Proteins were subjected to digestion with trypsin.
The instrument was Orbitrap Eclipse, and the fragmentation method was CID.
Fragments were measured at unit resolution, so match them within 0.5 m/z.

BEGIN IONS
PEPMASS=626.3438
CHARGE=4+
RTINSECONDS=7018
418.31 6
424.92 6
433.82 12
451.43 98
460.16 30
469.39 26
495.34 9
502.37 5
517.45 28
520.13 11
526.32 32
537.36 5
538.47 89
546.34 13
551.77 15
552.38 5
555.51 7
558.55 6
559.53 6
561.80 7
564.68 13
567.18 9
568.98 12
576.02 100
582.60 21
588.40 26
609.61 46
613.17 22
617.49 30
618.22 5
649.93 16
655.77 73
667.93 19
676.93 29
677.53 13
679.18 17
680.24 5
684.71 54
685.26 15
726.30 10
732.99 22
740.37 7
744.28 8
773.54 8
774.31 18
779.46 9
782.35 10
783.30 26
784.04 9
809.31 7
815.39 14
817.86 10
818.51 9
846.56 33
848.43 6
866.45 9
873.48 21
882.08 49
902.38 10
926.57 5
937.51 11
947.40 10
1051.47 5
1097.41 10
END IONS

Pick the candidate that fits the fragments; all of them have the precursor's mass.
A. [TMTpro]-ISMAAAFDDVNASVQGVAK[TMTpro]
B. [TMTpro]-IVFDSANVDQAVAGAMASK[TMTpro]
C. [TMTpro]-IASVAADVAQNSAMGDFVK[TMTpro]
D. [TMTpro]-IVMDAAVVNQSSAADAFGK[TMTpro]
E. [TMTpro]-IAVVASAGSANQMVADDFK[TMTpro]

Select B ([TMTpro]-IVFDSANVDQAVAGAMASK[TMTpro]). b and y ion matches: 2 for A, 16 for B, 4 for C, 5 for D and 3 for E.

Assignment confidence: very high
Peaks accounted for: y1 451.43 | y2 538.47 | y3 609.61 | y4 740.37 | y8++ 520.13 | y9++ 555.51 | y11++ 676.93 | b1 418.31 | b2 517.45 | b4 779.46 | b5 866.45 | b6 937.51 | b7 1051.47 | b8++ 576.02 | b11++ 732.99 | b14++ 846.56 | b15++ 882.08 | b12-H2O++ 773.54